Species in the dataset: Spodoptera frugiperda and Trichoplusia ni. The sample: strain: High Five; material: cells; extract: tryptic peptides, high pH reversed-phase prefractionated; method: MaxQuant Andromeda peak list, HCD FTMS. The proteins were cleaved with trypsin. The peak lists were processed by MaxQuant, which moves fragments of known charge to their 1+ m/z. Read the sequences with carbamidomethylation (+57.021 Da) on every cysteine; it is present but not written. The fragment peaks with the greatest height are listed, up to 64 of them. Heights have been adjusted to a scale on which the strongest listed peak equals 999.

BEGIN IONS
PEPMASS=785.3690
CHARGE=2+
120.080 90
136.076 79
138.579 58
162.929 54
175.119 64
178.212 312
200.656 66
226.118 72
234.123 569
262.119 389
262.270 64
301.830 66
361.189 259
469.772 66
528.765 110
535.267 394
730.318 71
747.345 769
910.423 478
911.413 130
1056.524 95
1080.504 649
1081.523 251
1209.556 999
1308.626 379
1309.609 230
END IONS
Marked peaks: imm(F) (120.080); imm(Y) (136.076); y1 (175.119); a2 (234.123); b2 (262.119); b3 (361.189); y4 (535.267); y6-NH3 (730.318); y6 (747.345); y9 (1080.504); y10 (1209.556); y11 (1308.626)
What it could be:
1. NFVEGLYPDTMQR: 99%
Molecular formula: C69H104N18O22S | Calculated mass: 1568.7293 Da | Bonds covered: 6 of 12 | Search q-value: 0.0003 | Source protein: Tubulin--tyrosine ligase-like protein 12 (LOC113504841, A0A7E5WS43) | Residues: 204-216 | Neutral mass: 1568.723 Da